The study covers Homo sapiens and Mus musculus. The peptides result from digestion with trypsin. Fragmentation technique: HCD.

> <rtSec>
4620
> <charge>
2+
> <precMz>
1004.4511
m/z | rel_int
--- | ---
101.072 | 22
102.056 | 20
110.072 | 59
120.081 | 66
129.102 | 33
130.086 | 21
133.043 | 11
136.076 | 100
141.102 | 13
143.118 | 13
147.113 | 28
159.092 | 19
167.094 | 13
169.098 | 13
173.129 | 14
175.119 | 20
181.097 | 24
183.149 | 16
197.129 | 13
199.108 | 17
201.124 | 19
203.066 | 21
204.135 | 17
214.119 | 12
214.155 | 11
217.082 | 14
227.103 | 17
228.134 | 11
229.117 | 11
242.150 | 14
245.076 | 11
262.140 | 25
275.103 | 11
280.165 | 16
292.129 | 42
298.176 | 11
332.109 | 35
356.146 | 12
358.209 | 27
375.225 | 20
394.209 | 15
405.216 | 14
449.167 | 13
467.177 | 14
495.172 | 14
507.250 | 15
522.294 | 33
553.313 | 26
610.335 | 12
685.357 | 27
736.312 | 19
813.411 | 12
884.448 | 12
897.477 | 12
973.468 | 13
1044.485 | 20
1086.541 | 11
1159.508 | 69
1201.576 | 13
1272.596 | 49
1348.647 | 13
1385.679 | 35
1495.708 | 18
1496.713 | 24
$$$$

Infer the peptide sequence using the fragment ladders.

Charge 2+ and m/z 1004.4511 put the neutral mass of the precursor at 2006.888 Da.

For the y series, read from the C-terminus and start from water plus a proton (19.018):
y1 147.113: +128.095 = K
y2 262.140: +115.027 = D
y3 375.225: +113.085 = L/I
y4 522.294: +147.069 = F
y5 685.357: +163.063 = Y
y6 813.411: +128.054 = Q
y7 884.448: +71.037 = A
y8 1044.485: +160.037 = C(+57.02)
y9 1159.508: +115.023 = D
y10 1272.596: +113.088 = L/I
y11 1385.679: +113.083 = L/I
Delta (MH+ - last y): 622.22 = residues left unassigned

b-ion series, N-terminus onward, starting at 1.007 (a proton):
b2 203.066: +202.059 = a gap that fits A + M, or D + S (order open)
b3 332.109: +129.043 = E
b4 495.172: +163.063 = Y
b6 736.312: +241.140 = a gap that fits L/I + Q (order open)

The complement of y 1385.679 lies 128.05 from b 495.172: Q

Combined: [202.059]EYQLLDC(cam)AQYFLDK. These steps give only the mass of each gap. I and L are not distinguished.

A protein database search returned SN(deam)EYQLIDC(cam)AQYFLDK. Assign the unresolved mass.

202.059 Da is SN(deam), whose residues add up to 202.059.
Total: 2006.893 Da calculated, 2006.888 Da from the precursor.

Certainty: secure, 98%
Annotated peaks: y1 147.113, y2 262.140, y3 375.225, y4 522.294, y5 685.357, y6 813.411, y7 884.448, y8 1044.485, y9 1159.508, y10 1272.596, y11 1385.679, b2 203.066, b3 332.109, b4 495.172, b6 736.312, y1-18 129.102, y1-17 130.086, y12-17 1496.713, a4 467.177, int. ID-28 201.124, int. QL-28 214.155, int. N(deam)E-28 217.082, int. ID 229.117, int. QL 242.150, int. N(deam)E 245.076, int. YQ 292.129, int. YQL 405.216, immonium Q 101.072, immonium E 102.056, immonium F 120.081, immonium C(cam) 133.043, immonium Y 136.076